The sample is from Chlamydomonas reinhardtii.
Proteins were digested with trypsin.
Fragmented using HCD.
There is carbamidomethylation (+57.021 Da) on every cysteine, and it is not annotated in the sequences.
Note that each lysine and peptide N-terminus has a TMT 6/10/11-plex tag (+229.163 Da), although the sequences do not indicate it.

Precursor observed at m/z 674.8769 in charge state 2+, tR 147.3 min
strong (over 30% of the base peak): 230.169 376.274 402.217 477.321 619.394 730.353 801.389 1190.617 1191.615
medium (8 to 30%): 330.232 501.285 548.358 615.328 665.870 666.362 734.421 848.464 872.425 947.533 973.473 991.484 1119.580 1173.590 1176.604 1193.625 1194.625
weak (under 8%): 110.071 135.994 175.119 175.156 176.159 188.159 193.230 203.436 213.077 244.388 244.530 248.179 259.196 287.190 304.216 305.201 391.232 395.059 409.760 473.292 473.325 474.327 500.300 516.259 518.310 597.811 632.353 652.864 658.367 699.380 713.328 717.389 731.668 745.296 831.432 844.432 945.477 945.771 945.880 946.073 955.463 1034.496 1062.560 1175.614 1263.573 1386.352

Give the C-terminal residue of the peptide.
Lysine (K)

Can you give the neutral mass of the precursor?
From (m/z − 1.00728) × 2 we get 1347.739 Da.

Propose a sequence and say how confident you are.
GDVNDAATK
Confidence in the match: 0.99

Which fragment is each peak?
230.169 = whole tag | 259.196 = a(1) | 287.190 = b(1) | 376.274 = y(1) | 402.217 = b(2) | 473.292 = a(3) | 477.321 = y(2) | 501.285 = b(3) | 548.358 = y(3) | 615.328 = b(4) | 619.394 = y(4) | 665.870 = precursor-H2O++ | 666.362 = precursor-NH3++ | 713.328 = b(5)-NH3 | 717.389 = y(5)-NH3 | 730.353 = b(5) | 734.421 = y(5) | 801.389 = b(6) | 831.432 = y(6)-NH3 | 844.432 = a(7) | 848.464 = y(6) | 872.425 = b(7) | 945.477 = a(8) | 947.533 = y(7) | 955.463 = b(8)-H2O | 973.473 = b(8) | 1062.560 = y(8)

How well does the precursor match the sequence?
Calculated m/z 674.8773 implies an error of -0.5 ppm.

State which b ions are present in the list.
b1, b2, b3, b4, b5, b6, b7 and b8.

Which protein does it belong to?
Cilia- and flagella-associated protein 36 (CHLRE_09g395250v5, A0A2K3DD80), residues 409 to 417.

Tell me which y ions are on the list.
y1, y2, y3, y4, y5, y6, y7 and y8.